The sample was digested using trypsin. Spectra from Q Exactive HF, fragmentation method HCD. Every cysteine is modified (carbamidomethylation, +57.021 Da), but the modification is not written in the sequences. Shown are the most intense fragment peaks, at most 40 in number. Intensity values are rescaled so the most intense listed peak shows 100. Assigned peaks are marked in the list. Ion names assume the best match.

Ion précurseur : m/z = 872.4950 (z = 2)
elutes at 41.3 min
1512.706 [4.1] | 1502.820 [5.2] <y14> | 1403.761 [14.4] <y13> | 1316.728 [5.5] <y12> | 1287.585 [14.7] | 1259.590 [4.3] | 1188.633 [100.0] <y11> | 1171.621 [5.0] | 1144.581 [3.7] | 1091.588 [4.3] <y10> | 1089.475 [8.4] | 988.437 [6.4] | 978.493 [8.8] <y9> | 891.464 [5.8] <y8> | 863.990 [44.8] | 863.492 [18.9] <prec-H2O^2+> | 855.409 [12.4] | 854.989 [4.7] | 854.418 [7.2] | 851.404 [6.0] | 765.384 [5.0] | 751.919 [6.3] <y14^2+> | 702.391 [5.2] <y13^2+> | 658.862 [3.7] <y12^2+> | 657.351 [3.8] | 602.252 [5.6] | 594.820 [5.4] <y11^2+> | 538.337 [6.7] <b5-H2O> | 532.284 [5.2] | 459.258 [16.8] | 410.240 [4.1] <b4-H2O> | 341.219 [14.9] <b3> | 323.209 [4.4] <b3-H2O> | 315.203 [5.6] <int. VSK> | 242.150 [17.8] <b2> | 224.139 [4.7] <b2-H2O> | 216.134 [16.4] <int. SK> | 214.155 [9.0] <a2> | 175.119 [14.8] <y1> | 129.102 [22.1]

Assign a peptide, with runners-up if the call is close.
QLVSKPLSSSVSNNKR
Certainty: confident

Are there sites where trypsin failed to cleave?
Yes: after K15 (1 in all).

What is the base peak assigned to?
The peak at m/z 1188.633 is y11: the last 11 residues (PLSSSVSNNKR), charge 1+.

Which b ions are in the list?
b2 and b3.